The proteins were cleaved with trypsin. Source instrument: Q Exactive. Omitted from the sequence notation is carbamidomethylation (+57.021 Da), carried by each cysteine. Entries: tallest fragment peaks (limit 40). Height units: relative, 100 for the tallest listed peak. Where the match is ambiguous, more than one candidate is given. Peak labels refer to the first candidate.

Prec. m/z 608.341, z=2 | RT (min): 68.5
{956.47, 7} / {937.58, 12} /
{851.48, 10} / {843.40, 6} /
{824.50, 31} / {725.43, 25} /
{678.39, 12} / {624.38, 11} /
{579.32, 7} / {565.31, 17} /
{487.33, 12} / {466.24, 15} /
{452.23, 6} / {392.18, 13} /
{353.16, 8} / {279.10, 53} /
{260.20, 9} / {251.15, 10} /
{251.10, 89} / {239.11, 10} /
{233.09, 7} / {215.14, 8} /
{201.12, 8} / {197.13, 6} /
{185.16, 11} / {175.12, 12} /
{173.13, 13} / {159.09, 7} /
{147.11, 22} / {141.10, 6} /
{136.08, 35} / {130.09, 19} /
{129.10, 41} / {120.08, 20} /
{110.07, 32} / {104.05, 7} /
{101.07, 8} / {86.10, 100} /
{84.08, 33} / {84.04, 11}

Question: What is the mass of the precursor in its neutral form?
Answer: With 1.00728 as the proton mass, (m/z − 1.00728) × 2 = 1214.667 Da.

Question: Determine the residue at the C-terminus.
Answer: Lysine, symbol K.

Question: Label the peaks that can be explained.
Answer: y1 +K at 147.11 | y2 +I at 260.20 | y4 +NL at 487.33 | y5 +H at 624.38 | y6 +T at 725.43 | y7 +V at 824.50 | y8 +I at 937.58 | b2 +DY at 279.10 | b3 +I at 392.18 | b7 at 843.40 | b8 +L at 956.47 | y1-H2O at 129.10 | y1-NH3 at 130.09 | a2 at 251.10 | internal VT-CO at 173.13 | internal VT at 201.12 | internal TH at 239.11 | internal THN at 353.16 | internal VTHN at 452.23 | internal THNL at 466.24 | Imm-K-NH3 at 84.08 | Imm-L/I at 86.10 | Imm-H at 110.07 | Imm-Y at 136.08

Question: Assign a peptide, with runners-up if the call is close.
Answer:
- DYIVTHNLIK | 0.99

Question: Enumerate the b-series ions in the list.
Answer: b2, b3, b7 and b8.